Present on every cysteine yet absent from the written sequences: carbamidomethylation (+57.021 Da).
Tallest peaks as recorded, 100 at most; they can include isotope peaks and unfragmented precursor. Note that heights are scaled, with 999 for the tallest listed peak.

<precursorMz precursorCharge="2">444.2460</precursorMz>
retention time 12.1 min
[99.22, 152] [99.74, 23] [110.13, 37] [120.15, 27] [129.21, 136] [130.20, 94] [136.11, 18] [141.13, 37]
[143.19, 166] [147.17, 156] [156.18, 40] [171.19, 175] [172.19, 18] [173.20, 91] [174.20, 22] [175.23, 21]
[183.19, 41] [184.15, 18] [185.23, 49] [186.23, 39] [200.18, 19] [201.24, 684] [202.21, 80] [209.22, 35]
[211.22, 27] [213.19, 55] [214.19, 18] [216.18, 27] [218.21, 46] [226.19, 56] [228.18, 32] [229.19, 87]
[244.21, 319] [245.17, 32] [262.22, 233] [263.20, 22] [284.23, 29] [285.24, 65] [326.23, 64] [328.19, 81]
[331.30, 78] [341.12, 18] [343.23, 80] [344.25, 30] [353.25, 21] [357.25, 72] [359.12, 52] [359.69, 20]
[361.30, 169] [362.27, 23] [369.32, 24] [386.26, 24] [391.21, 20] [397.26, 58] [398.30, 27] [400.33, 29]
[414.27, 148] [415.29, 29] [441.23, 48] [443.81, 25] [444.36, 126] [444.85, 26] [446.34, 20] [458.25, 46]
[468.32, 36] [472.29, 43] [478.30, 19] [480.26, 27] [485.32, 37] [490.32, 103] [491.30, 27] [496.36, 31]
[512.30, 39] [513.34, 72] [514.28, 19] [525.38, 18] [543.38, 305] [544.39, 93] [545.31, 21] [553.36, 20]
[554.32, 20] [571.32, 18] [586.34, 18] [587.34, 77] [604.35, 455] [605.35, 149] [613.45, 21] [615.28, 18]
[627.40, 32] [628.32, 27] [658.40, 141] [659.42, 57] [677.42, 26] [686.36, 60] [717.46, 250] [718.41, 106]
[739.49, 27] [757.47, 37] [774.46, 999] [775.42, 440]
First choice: LGINEVDK
Chance of being right: 99%
Mods: none
Formula: C38H66N10O14
Precursor mass error: +1.6 ppm
Bonds covered: 7 of 7
From protein: Ferritin Dps family protein (Nmar_0573, A9A256)
Species: Nitrosopumilus maritimus
Measured neutral mass: 886.477 Da
Assignments: 129.21 y1-H2O, 143.19 a2, 147.17 y1, 171.19 b2, 244.21 y2-H2O, 262.22 y2, 284.23 b3, 343.23 y3-H2O, 361.30 y3, 362.27 y3 M+1, 472.29 y4-H2O, 490.32 y4, 491.30 y4 M+1, 587.34 y5-NH3, 604.35 y5, 605.35 y5 M+1, 717.46 y6, 718.41 y6 M+1, 757.47 y7-NH3, 774.46 y7, 775.42 y7 M+1

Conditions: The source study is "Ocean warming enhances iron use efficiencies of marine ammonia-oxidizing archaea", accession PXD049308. The sample originates from Nitrosopumilus maritimus SCM1. Protease: trypsin. Spectrometer: Orbitrap Fusion. MS2 resolution: low (0.5 m/z tolerance).